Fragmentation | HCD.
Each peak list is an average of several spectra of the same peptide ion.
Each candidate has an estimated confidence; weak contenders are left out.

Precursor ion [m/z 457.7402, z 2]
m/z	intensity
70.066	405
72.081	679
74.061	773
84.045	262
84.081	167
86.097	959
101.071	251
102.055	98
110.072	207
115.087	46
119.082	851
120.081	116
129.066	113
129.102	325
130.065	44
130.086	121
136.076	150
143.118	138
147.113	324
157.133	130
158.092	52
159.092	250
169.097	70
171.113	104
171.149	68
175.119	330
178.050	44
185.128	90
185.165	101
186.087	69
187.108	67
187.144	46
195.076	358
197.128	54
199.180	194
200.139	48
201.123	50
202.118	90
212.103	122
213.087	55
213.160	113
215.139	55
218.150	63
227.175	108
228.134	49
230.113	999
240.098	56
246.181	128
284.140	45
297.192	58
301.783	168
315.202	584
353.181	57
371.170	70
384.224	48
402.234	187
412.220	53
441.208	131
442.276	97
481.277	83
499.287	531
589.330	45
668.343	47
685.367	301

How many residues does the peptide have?
Length: 8 residues.

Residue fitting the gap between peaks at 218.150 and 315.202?
gap=97.052; residue=proline (P); residue mass=97.053

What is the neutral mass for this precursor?
Taking the proton mass 1.00728 off the m/z and then multiplying by 2 gives 913.466 Da.

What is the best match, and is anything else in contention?
- TQWPSPAK, 99%

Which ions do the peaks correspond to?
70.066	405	imm. P
72.081	679	?
74.061	773	a1
84.045	262	imm. Q-NH3
84.081	167	imm. K-NH3
86.097	959	?
101.071	251	imm. Q
102.055	98	?
110.072	207	?
115.087	46	?
119.082	851	?
120.081	116	?
129.066	113	?
129.102	325	y1-H2O
130.065	44	?
130.086	121	y1-NH3
136.076	150	?
143.118	138	?
147.113	324	y1
157.133	130	?
158.092	52	?
159.092	250	imm. W
169.097	70	PA internal
171.113	104	?
171.149	68	?
175.119	330	?
178.050	44	?
185.128	90	?
185.165	101	?
186.087	69	?
187.108	67	?
187.144	46	?
195.076	358	?
197.128	54	?
199.180	194	?
200.139	48	y2-H2O
201.123	50	y2-NH3
202.118	90	a2
212.103	122	b2-H2O
213.087	55	b2-NH3
213.160	113	?
215.139	55	?
218.150	63	y2
227.175	108	?
228.134	49	?
230.113	999	b2
240.098	56	?
246.181	128	?
284.140	45	WP internal
297.192	58	y3-H2O
301.783	168	?
315.202	584	y3
353.181	57	PSPA internal
371.170	70	WPS internal
384.224	48	y4-H2O
402.234	187	y4
412.220	53	?
441.208	131	?
442.276	97	?
481.277	83	y5-H2O
499.287	531	y5
589.330	45	?
668.343	47	y6-NH3
685.367	301	y6

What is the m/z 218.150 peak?
That peak, m/z 218.150, is y2: the last 2 residues (AK), charge 1+.